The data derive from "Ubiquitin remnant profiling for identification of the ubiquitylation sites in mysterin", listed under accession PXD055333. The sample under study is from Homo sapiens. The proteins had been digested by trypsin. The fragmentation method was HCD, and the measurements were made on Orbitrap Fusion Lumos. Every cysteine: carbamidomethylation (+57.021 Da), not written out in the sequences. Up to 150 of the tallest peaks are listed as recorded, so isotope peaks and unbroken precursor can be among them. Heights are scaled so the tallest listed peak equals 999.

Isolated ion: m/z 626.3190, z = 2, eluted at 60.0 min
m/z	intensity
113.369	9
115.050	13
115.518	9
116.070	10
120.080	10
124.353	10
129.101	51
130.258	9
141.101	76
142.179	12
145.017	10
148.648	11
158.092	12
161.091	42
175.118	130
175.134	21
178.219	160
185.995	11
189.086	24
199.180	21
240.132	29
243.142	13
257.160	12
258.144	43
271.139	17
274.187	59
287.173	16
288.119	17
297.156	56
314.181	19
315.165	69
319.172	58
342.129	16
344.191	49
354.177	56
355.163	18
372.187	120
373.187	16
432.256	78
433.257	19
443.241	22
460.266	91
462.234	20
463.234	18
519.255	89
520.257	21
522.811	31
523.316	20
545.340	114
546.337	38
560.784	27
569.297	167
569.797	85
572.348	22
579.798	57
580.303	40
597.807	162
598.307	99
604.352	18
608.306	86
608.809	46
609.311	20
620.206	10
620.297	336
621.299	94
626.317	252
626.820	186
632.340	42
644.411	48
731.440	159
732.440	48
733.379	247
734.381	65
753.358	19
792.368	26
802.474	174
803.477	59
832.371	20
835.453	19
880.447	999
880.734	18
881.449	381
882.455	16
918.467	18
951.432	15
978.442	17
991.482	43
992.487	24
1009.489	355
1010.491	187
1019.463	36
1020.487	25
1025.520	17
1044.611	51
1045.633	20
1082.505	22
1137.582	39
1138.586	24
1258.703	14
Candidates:
1) K[GG]EFICWVR (very high)
Formula: C57H86N16O14S; Theoretical neutral mass: 1250.6230 Da; Bond coverage: 7 of 7; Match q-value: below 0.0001; From protein: E3 ubiquitin-protein ligase RNF213 (RNF213, Q63HN8); Protein positions: 1425-1432; Protein's organism: Homo sapiens; Stretches of unproven order: none
Peak labels:
ion	m/z
F immonium	120.080
y(1)-NH3	158.092
y(1)	175.118
y(2)-NH3	257.160
y(2)	274.187
a(2)	344.191
b(2)-H2O	354.177
b(2)-NH3	355.163
b(2)	372.187
b(2) 13C	373.187
y(3)-NH3	443.241
y(3)	460.266
b(3)	519.255
b(3) 13C	520.257
y(4)	620.297
y(4) 13C	621.299
prec++	626.317
prec++ 13C	626.820
b(4)	632.340
y(5)	733.379
y(5) 13C	734.381
b(5)	792.368
y(6)	880.447
y(6) 13C	881.449
y(6) 13C2	882.455
b(6)	978.442
y(7)-H2O	991.482
y(7)-H2O 13C	992.487
y(7)	1009.489
y(7) 13C	1010.491